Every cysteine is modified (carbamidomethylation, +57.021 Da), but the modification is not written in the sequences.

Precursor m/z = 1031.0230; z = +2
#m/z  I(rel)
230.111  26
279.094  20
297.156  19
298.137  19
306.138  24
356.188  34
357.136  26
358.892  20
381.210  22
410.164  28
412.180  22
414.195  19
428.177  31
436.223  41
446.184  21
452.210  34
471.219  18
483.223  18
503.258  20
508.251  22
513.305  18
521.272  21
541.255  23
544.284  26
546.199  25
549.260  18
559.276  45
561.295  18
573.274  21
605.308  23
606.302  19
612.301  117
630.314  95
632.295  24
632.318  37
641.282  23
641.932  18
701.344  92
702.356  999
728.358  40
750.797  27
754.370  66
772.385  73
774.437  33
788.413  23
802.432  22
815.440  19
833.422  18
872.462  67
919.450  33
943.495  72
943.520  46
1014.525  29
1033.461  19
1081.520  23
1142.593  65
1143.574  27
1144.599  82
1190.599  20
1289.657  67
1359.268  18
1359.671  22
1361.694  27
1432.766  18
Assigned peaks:
* 702.356 = y6
* 612.301 = b7-H2O
* 630.314 = b7
* 701.344 = b8
* 772.385 = b9
* 943.495 = y9
* 872.462 = y8
* 1289.657 = y12
* 754.370 = b9-H2O
* 1142.593 = y11
* 559.276 = b6
* 919.450 = b10
* 1014.525 = y10
* 605.308 = y5
* 541.255 = b6-H2O
* 508.251 = y4
* 1359.671 = b15
* 815.440 = y7
Top candidate: SLSEAAAAAFQAAGLPPEFGR [99%]
PTMs: none | Monoisotopic mass: 2060.0327 Da | Mass error: -0.6 ppm | Bond coverage: 12 of 20 | Protein: Arginine--tRNA ligase (argS, B8H4W0) | Protein positions: 7-27 | Taxon: Caulobacter vibrioides | Precursor neutral mass: 2060.031 Da | Stretches of unproven order: S1-A6, E18-R21

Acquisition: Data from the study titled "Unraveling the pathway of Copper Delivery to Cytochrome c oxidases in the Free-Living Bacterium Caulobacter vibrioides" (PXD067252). Species of origin: Caulobacter vibrioides NA1000. Sample details: strain: NA1000; material: whole cells. The proteins underwent trypsin digestion. Acquired on timsTOF Pro.